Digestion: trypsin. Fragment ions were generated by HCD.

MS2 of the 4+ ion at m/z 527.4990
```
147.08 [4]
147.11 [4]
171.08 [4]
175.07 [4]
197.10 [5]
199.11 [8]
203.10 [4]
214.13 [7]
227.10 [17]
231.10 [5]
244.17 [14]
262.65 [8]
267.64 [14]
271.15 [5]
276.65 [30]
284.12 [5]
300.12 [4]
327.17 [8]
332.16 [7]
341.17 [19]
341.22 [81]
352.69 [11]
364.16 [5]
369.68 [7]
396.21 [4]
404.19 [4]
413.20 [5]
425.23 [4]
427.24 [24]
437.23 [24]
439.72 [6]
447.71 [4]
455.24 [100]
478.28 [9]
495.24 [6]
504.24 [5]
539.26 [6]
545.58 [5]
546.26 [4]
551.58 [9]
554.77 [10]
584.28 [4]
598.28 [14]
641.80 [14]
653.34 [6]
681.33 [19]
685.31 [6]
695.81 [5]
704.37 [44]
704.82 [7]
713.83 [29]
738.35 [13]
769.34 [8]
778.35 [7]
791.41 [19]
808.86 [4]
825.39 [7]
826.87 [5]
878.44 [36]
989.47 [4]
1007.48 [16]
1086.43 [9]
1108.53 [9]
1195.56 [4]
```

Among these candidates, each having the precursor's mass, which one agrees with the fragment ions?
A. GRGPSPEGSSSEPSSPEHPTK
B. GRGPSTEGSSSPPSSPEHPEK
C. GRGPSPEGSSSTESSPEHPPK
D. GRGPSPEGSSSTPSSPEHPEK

C
Matched b and y ions: 22 for A, 9 for B, 32 for C and 23 for D.

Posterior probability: 99%
Peak identities: int. SS-CO at 147.08, y1 at 147.11, int. SS at 175.07, b2-NH3 at 197.10, int. PE-CO at 199.11, int. TE-CO at 203.10, b2 at 214.13, int. PE at 227.10, int. TE at 231.10, y2 at 244.17, b6-H2O 2+ at 267.64, b3 at 271.15, b6 2+ at 276.65, int. PEG at 284.12, b7-H2O 2+ at 332.16, b7 2+ at 341.17, y3 at 341.22, y6 2+ at 352.69, int. PEH at 364.16, b8 2+ at 369.68, y7 2+ at 396.21, b9-H2O 2+ at 404.19, b9 2+ at 413.20, a5 at 427.24, b5-H2O at 437.23, y8 2+ at 439.72, b10-H2O 2+ at 447.71, b5 at 455.24, y4 at 478.28, y9-H2O 2+ at 495.24, y9 2+ at 504.24, y10-NH3 2+ at 546.26, y16 3+ at 551.58, y10 2+ at 554.77, y11 2+ at 598.28, y12 2+ at 641.80, a7 at 653.34, b7 at 681.33, y13 2+ at 685.31, y6 at 704.37, y14-H2O 2+ at 704.82, y14 2+ at 713.83, b8 at 738.35, y15-H2O 2+ at 769.34, y15 2+ at 778.35, y7 at 791.41, b9 at 825.39, y16 2+ at 826.87, y8 at 878.44, y9-H2O at 989.47, y9 at 1007.48, y10 at 1108.53, y11 at 1195.56